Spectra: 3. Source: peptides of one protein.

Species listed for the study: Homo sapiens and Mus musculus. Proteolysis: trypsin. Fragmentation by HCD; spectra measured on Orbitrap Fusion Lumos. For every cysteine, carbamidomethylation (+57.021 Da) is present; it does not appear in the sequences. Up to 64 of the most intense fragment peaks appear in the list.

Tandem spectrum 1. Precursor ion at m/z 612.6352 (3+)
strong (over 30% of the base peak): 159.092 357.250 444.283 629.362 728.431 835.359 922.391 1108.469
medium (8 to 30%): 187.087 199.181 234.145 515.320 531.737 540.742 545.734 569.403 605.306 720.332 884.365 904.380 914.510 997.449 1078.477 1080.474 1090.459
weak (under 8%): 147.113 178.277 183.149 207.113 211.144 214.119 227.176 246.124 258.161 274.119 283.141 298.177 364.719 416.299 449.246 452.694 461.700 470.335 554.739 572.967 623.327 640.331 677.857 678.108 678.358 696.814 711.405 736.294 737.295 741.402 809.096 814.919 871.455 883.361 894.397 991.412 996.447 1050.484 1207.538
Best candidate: DGRYLDDSWVNAPISK
Conf.: high
Alternatives: -
Matched peaks:
- y1, 147.113
- imm(W), 159.092
- PI-CO internal, 183.149
- PI internal, 211.144
- VN internal, 214.119
- y2, 234.145
- SW-CO internal, 246.124
- y5++, 258.161
- SW internal, 274.119
- NAP internal, 283.141
- PIS internal, 298.177
- y7++, 364.719
- y4, 444.283
- y8-NH3++, 449.246
- b8-H2O++, 452.694
- b8++, 461.700
- y5, 515.320
- b9-H2O++, 545.734
- b9++, 554.739
- b5, 605.306
- y6, 629.362
- b12++, 696.814
- y7-NH3, 711.405
- b6, 720.332
- y7, 728.431
- b7, 835.359
- a8, 894.397
- b8-H2O, 904.380
- y8, 914.510
- b8, 922.391
- a9, 1080.474
- b9-H2O, 1090.459
- b9, 1108.469
- b10, 1207.538

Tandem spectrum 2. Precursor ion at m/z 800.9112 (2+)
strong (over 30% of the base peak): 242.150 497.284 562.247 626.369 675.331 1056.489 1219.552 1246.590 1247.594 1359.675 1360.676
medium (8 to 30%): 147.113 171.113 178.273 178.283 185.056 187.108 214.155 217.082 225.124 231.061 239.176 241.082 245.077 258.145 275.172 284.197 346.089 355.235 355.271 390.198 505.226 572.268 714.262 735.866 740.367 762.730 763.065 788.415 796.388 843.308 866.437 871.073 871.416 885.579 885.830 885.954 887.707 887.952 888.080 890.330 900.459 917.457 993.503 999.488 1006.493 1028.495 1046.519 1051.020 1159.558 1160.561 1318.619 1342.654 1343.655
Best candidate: IQLSNQELLGDDQK
Conf.: high
Alternatives: -
Matched peaks:
- y1, 147.113
- a2, 214.155
- b2-NH3, 225.124
- b2, 242.150
- y2-NH3, 258.145
- y2, 275.172
- LLG internal, 284.197
- b3, 355.235
- y3, 390.198
- y4, 505.226
- y5, 562.247
- y6, 675.331
- y7, 788.415
- b7-NH3, 796.388
- y8, 917.457
- y9-NH3, 1028.495
- y10, 1159.558
- y10 isotope, 1160.561
- y11, 1246.590
- y11 isotope, 1247.594
- y12-NH3, 1342.654
- y12-NH3 isotope, 1343.655
- y12, 1359.675
- y12 isotope, 1360.676

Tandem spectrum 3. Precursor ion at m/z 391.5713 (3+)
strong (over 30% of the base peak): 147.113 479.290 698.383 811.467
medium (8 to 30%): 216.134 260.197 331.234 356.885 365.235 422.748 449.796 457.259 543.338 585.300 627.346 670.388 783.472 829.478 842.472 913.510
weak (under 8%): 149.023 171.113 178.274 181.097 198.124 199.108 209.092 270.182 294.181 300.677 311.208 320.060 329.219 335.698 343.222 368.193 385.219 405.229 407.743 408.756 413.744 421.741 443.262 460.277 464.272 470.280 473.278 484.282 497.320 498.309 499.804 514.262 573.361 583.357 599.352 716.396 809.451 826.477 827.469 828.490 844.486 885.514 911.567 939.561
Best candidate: SKLDRIEALK
Conf.: high
Alternatives: -
Matched peaks:
- y1, 147.113
- b2-H2O, 198.124
- b2-NH3, 199.108
- b2, 216.134
- y2, 260.197
- b5++, 300.677
- b3-H2O, 311.208
- b3, 329.219
- y3, 331.234
- y6++, 365.235
- LDR internal, 385.219
- y7-H2O++, 413.744
- b7++, 421.741
- y7++, 422.748
- b8++, 457.259
- y4, 460.277
- y8-H2O++, 470.280
- y8++, 479.290
- DRIE internal, 514.262
- y9++, 543.338
- y5, 573.361
- y7-H2O, 826.477
- y7-NH3, 827.469
- b7, 842.472
- y7, 844.486
- a8, 885.514
- b8, 913.510
- y8-H2O, 939.561

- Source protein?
  Centrosome-associated protein 350 (CEP350, Q5VT06, Homo sapiens).